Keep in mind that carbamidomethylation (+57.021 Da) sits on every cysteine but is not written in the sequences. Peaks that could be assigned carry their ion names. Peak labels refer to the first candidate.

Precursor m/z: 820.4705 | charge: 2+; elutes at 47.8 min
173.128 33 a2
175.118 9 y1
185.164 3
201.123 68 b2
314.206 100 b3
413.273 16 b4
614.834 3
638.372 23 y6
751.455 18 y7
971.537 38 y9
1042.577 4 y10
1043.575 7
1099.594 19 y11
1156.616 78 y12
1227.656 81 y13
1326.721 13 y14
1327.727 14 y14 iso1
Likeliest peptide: SILVAGGAGYIGAHVVR
Confidence: 0.99
Elemental formula: C74H122N22O20 | Bonds covered: 10 of 16

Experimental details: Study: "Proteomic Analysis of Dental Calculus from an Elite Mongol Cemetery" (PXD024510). Experimental condition: organism: Homo sapiens; material: dental calculus (archaeological); extract: SP3 protein extraction, trypsin digest. Cleavage enzyme: trypsin. MS/MS acquired on Q Exactive.